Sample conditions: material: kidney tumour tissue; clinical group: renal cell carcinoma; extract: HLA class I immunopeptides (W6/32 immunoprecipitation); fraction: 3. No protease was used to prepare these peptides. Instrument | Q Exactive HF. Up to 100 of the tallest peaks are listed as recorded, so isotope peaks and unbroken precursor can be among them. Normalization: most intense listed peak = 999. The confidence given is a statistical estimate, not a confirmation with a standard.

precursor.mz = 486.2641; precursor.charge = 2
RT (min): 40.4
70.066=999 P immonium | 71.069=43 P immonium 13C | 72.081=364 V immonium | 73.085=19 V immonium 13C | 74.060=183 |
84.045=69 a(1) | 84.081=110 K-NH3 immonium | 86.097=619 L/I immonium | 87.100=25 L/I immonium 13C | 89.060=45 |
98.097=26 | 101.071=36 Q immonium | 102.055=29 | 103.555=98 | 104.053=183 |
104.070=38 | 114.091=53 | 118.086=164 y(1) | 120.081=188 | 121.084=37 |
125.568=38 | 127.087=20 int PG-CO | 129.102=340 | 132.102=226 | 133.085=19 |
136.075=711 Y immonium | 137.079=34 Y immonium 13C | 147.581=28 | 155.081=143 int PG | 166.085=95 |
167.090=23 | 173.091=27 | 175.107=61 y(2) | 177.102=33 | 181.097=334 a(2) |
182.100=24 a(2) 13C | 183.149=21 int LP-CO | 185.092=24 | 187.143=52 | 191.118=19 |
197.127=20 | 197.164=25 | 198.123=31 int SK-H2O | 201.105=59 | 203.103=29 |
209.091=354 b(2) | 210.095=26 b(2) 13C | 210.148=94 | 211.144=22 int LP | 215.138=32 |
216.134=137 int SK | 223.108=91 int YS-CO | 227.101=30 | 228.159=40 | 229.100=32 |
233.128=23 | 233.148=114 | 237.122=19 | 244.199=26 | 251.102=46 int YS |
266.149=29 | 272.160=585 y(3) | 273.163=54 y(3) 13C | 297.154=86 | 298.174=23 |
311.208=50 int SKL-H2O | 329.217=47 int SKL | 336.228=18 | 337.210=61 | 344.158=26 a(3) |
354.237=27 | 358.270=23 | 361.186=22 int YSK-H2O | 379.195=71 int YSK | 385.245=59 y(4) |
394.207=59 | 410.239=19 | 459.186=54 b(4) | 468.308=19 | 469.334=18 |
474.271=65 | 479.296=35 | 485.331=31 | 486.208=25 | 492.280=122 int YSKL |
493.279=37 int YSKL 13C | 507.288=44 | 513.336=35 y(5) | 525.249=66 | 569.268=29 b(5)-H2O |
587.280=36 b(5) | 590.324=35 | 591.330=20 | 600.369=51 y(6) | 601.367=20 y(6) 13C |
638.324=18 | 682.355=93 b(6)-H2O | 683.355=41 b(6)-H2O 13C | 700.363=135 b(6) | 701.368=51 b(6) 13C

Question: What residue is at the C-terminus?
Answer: V, valine.

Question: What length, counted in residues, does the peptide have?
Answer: Residues: 9.

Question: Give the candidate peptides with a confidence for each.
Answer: [-17.0265]-QPYSKLPGV
Match probability: 99%
Other candidates: none

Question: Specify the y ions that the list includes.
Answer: y1, y2, y3, y4, y5 and y6.

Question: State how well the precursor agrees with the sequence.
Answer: From the calculated m/z, 486.2635, an error of +1.3 ppm follows.

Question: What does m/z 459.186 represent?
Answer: What appears at m/z 459.186 is b(4), namely the first 4 residues (QPYS), charge 1+.